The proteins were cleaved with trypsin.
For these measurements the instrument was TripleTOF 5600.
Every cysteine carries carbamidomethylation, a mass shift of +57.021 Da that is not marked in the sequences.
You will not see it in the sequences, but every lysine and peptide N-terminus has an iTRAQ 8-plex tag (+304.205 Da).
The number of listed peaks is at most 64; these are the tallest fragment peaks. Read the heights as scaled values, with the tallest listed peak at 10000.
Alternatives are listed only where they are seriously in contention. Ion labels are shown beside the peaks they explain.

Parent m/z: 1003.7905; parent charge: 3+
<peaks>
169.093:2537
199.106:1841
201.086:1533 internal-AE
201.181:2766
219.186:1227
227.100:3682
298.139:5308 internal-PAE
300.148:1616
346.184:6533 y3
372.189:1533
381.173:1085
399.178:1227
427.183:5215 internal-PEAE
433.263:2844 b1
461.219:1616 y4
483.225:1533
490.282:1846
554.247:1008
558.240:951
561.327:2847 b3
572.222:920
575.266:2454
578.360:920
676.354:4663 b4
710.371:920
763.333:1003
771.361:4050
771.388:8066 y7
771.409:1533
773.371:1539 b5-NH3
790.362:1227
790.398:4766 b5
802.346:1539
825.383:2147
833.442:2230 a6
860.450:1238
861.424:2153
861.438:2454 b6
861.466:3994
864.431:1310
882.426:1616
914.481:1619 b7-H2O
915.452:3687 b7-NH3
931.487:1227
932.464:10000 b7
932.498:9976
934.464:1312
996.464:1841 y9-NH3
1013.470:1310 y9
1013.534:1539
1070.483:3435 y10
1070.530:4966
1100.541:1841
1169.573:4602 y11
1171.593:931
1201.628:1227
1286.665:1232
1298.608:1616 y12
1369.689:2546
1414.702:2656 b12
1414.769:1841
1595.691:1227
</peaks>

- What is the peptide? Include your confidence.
  1) QGADNAAPAEGQPEAEVGNQPVNDGNR - 0.99

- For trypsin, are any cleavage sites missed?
  Missed cleavages: none.

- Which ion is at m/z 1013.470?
  m/z 1013.470 is identified as y9, representing the last 9 residues (NQPVNDGNR), charge 1+.